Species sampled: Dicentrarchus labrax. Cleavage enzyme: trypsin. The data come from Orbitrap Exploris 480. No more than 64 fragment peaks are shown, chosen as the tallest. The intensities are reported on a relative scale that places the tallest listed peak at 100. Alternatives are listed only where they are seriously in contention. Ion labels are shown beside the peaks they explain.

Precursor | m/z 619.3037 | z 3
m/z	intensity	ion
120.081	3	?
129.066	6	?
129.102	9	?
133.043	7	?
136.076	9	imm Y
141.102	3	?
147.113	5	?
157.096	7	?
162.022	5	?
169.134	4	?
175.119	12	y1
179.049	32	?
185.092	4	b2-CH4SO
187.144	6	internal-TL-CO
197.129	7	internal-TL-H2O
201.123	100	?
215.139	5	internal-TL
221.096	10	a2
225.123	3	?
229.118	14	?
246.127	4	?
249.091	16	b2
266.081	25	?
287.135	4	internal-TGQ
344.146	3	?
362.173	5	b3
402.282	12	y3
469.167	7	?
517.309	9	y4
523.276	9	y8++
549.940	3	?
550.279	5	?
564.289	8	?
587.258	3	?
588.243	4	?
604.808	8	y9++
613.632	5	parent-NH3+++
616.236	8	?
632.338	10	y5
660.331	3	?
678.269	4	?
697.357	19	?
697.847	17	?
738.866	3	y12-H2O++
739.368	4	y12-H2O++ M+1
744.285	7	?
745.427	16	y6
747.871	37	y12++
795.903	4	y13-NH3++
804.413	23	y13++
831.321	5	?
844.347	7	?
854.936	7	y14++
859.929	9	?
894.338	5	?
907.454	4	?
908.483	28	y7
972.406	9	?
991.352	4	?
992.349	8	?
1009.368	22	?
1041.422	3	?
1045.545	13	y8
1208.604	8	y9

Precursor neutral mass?
(m/z − 1.00728) × 3 = 1854.889 Da.

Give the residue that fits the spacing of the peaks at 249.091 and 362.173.
It works out to 113.082, which fits leucine or isoleucine (L/I) (residue mass 113.084).

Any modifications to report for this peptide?
Yes. Present: oxidation on M1.

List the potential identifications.
M[Oxidation]TLTGQYHYLDDKVR
Assignment confidence: almost certain, 99%
Probable second peptide in the scan: DIDSEHFQSC[Carbamidomethyl] (2+), giving y1 179.049, b2 229.118, y2 266.081, b3 344.146, y5 678.269, b7 844.347, y7 894.338, b8 972.406, y8 1009.368